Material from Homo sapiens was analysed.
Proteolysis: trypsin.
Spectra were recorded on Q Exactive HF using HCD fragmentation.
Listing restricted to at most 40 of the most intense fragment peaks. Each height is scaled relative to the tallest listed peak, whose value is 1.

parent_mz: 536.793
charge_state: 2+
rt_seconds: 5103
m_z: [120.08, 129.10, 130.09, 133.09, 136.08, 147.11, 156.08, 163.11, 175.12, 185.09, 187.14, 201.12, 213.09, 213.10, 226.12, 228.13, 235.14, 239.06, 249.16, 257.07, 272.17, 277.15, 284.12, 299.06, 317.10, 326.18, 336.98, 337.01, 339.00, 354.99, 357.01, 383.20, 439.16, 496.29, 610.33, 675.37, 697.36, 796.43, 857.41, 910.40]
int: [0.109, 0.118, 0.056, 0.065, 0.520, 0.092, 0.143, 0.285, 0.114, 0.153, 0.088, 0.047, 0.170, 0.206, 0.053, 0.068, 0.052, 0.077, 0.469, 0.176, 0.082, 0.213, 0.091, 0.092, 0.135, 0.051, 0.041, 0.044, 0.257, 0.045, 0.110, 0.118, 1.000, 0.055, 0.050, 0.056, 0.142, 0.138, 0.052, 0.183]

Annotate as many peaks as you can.
136.08 [Imm-Y], 156.08 [y1], 213.10 [y2], 228.13 [int. GIG], 249.16 [a2], 277.15 [b2], 326.18 [y3], 383.20 [y4], 496.29 [y5], 610.33 [y6], 697.36 [y7], 796.43 [y8]

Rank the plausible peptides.
LYVSNLGIGH
Assignment confidence: firm

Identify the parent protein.
Amidophosphoribosyltransferase (PPAT, Q06203), residues 82 to 91.

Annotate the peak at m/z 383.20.
The ion y4 accounts for m/z 383.20: the last 4 residues (GIGH), charge 1+.